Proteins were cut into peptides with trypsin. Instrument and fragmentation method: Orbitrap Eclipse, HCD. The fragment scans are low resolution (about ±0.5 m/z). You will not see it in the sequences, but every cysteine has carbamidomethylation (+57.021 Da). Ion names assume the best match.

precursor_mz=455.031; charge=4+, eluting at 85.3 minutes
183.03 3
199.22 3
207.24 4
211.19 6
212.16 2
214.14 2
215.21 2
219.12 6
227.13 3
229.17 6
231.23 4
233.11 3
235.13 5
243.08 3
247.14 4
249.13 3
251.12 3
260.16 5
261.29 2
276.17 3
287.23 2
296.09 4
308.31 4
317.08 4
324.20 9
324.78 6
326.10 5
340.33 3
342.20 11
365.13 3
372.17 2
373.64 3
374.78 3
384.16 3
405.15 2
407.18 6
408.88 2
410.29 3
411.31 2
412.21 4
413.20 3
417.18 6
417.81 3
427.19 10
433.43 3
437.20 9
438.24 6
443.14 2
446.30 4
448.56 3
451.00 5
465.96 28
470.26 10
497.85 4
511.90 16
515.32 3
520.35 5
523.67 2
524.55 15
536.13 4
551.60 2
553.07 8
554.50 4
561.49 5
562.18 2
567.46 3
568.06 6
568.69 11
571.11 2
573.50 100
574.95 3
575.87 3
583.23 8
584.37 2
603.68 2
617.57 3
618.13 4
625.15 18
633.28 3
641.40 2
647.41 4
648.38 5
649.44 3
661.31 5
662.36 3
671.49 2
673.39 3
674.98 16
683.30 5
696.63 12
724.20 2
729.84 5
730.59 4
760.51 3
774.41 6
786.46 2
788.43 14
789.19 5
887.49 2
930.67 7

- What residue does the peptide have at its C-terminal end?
  K, that is, lysine.

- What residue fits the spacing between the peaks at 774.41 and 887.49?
  A gap of 113.08 fits leucine or isoleucine (L/I), residue mass 113.08.

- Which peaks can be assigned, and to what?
  y(2): 260.16
y(4): 470.26
y(5): 583.23
y(6): 696.63
y(8): 930.67
y(8)++: 465.96
y(13)+++: 524.55
y(14)+++: 573.50
b(2): 247.14
b(5): 661.31
b(6): 774.41
b(7): 887.49
y(5) 13C: 584.37
b(5) 13C: 662.36

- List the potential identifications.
  1) VFREELLPHLLPLLK | very strong

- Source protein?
  Transportin-2 (Tnpo2, Q99LG2), residues 386 to 400.

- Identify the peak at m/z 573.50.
  The ion observed at m/z 573.50 is y(14)+++. It represents the last 14 residues (FREELLPHLLPLLK), charge 3+.

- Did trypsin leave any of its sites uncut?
  No cut occurred after R3, so the count is 1.

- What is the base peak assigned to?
  That's y(14)+++ at m/z 573.50, in other words the last 14 residues (FREELLPHLLPLLK), charge 3+.